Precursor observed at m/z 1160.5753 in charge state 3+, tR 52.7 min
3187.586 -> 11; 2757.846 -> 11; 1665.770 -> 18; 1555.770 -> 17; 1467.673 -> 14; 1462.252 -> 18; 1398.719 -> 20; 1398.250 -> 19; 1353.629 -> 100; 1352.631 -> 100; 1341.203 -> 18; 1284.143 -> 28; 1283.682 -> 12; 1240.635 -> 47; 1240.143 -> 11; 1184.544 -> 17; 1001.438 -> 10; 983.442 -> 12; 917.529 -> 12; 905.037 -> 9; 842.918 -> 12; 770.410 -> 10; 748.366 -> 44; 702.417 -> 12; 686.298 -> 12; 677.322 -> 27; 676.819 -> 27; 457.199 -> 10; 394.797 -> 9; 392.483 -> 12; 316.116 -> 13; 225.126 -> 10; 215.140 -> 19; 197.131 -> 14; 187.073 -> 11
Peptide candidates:
1. ELEGEGADLSPLFETILAEIPAPSHDPSEPYR [uncertain]
What each peak is:
y12 isotope: 1353.629
y12: 1352.631
y6: 748.366
y12^2+ isotope: 677.322
y12^2+: 676.819
a2: 215.140
y15: 1665.770
y10: 1184.544
int. EGE: 316.116
b7: 686.298
b10-H2O: 983.442
y22^2+: 1240.143
b10: 1001.438
b2-H2O: 225.126

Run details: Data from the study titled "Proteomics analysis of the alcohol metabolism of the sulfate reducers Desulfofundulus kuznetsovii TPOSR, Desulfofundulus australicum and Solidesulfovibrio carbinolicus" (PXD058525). Proteolytic enzyme: trypsin. Recorded with HCD fragmentation (instrument: Orbitrap Exploris 480).